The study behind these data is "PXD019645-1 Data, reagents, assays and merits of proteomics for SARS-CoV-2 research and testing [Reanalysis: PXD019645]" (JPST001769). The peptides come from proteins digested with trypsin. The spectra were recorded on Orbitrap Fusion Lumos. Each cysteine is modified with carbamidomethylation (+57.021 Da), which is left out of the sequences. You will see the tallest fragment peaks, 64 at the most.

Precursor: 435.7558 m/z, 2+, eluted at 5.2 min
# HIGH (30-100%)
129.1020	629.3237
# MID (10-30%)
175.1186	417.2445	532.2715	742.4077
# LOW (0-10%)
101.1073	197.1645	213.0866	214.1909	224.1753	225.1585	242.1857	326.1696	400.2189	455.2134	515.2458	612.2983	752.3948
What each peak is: 175.1186 y1, 417.2445 y3, 532.2715 y4, 629.3237 y5, 742.4077 y6, 242.1857 b2, 400.2189 y3-NH3, 515.2458 y4-NH3, 612.2983 y5-NH3, 224.1753 b2-H2O, 225.1585 b2-NH3, 101.1073 a1, 214.1909 a2, 213.0866 internal-PD, 326.1696 internal-LPD, 455.2134 internal-PDLE
Best candidate: KLPDLER 60%; else KLPDIER 40%
Leucine and isoleucine cannot be told apart here.